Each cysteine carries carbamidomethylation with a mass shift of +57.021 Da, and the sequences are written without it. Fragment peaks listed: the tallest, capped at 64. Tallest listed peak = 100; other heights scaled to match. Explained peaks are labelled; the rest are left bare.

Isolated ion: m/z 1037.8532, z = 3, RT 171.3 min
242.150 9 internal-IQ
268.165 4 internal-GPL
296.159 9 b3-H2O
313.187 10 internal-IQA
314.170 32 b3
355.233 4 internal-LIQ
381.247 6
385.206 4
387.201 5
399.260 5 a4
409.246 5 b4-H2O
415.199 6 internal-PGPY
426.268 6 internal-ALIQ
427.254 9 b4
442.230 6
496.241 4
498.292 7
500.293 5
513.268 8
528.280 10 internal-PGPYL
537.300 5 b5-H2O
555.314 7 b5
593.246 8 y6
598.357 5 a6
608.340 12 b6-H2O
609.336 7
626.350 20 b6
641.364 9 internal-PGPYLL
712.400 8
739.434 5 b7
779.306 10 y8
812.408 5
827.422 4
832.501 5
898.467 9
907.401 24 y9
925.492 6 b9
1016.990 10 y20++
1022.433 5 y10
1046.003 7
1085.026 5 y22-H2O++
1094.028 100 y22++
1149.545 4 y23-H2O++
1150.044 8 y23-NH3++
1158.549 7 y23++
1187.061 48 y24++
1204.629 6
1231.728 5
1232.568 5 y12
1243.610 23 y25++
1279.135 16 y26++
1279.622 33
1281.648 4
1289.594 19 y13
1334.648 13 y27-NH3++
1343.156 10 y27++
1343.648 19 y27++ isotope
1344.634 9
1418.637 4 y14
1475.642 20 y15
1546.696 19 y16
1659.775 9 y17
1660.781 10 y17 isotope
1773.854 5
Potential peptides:
- EALIQALGEPGPYLLAGEGPLDKGESCGGGR: 99%
Monoisotopic mass: 3110.5343 Da
Mass error: +1.1 ppm
Backbone bonds with an ion: 18 of 30
Observed mass: 3110.538 Da
Order not shown by the fragments: E1-L3, P10-G11, P12-L14, P20-L21, G24-E25, S26-R31

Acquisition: This one is from Homo sapiens. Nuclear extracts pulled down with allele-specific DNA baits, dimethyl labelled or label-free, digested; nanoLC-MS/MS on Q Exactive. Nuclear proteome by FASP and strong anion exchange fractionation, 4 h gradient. Experimental condition: strain: LoVo. Proteolysis: trypsin. Fragmented by HCD.